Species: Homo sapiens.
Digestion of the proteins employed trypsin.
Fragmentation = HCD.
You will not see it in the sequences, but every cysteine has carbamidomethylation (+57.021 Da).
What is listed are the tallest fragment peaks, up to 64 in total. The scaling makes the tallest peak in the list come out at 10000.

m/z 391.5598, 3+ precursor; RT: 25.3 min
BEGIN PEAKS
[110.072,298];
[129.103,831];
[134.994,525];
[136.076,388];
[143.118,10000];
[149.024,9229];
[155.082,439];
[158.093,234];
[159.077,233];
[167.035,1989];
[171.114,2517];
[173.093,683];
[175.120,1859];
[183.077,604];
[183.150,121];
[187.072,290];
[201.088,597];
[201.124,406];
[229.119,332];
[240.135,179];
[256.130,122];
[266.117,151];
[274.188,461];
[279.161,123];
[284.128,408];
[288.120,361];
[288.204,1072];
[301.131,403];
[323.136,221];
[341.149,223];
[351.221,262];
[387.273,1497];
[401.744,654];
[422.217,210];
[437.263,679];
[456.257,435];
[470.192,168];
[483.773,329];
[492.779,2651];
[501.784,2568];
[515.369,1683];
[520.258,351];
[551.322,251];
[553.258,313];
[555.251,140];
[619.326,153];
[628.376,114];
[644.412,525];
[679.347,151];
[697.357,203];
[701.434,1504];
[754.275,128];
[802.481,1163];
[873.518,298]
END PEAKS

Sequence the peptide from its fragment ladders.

The precursor appears at m/z 391.5598 with charge 3+; its neutral mass is 1171.658 Da.

y series, reading in from the C-terminus, initial value water plus a proton (19.018):
y1 175.120: +156.102 = R
y2 288.204: +113.084 = L/I
y3 387.273: +99.069 = V
y4 515.369: +128.096 = K
y5 644.412: +129.043 = E
y6 701.434: +57.022 = G
y7 802.481: +101.047 = T
y8 873.518: +71.037 = A
From the last y ion up to MH+: 299.15 = a gap that could be L/I + W

Result: <gap 299.15>ATGEKVLR, incomplete where a mass is shown. Any L could be I.

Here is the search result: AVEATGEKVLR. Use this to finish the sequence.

AVE weighs 299.148, for the gap of 299.15.
The peptide's calculated mass is 1171.656 Da.

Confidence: 99%
Interpreted peaks: 175.120 [y1 +R], 288.204 [y2 +L], 387.273 [y3 +V], 515.369 [y4 +K], 644.412 [y5 +E], 701.434 [y6 +G], 351.221 [y6 2+], 802.481 [y7 +T], 401.744 [y7 2+], 873.518 [y8 +A], 437.263 [y8 2+], 501.784 [y9 2+ +E], 551.322 [y10 2+ +V], 171.114 [b2 +AV], 158.093 [y1-NH3], 492.779 [y9-H2O 2+], 143.118 [a2], 155.082 [internal-AT-H2O], 159.077 [internal-TG], 173.093 [internal-AT], 183.077 [internal-EA-H2O], 187.072 [internal-GE], 201.088 [internal-EA], 201.124 [internal-VE-CO], 229.119 [internal-VE], 288.120 [internal-TGE]